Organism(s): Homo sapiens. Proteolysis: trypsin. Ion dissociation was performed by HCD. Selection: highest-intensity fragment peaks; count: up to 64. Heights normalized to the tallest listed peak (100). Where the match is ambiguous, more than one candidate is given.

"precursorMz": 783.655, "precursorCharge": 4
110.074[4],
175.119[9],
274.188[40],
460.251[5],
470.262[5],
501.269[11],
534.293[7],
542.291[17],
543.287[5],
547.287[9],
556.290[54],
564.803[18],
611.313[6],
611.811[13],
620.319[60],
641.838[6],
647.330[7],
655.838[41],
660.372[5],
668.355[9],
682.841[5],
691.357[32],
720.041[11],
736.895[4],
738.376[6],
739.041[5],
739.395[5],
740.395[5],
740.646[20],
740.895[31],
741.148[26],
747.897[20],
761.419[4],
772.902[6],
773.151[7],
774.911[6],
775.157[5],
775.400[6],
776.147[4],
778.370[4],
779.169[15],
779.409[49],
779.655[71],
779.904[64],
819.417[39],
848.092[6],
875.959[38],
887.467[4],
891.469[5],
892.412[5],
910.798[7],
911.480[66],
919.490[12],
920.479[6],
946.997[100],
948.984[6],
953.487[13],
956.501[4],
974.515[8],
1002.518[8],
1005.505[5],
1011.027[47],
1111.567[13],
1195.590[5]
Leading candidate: GDIVRKSMSHQAAIASQRFEGTTSLGEVR
Posterior probability: 0.99
Other candidates: -
Elemental formula: C131H219N43O44S
Explained intensity: 84%
Cleavages seen: 14 of 28
Source protein: Vacuolar protein sorting-associated protein 26B (VPS26B, Q4G0F5)
Protein positions: 296-324
Neutral mass: 3130.591 Da
Order taken from the database: G1-D2, I3-S9, A15-R18, F19-E20, G21-T22, S24-L25, G26-E27
Peak identities: 110.074 -> Imm-H, 175.119 -> y1, 274.188 -> y2, 460.251 -> y4, 547.287 -> b10-H2O 2+, 556.290 -> b10 2+, 611.313 -> b11-H2O 2+, 611.811 -> b11-NH3 2+, 620.319 -> b11 2+, 647.330 -> b12-NH3 2+, 655.838 -> b12 2+, 660.372 -> y6, 682.841 -> b13-NH3 2+, 691.357 -> b13 2+, 720.041 -> y20 3+, 738.376 -> b20 3+, 740.646 -> y27 4+, 740.895 -> y27 4+ isotope, 741.148 -> y27 4+ 2nd isotope, 747.897 -> b14 2+, 761.419 -> y7, 774.911 -> b15-NH3 2+, 779.409 -> precursor-NH3 4+, 779.655 -> precursor-NH3 4+ isotope, 779.904 -> precursor-NH3 4+ 2nd isotope, 819.417 -> y15 2+, 875.959 -> y16 2+, 891.469 -> b25 3+, 911.480 -> y17 2+, 919.490 -> y9, 946.997 -> y18 2+, 953.487 -> b27 3+, 956.501 -> b9-H2O, 974.515 -> b9, 1002.518 -> y19-NH3 2+, 1011.027 -> y19 2+, 1111.567 -> b10, 1195.590 -> y11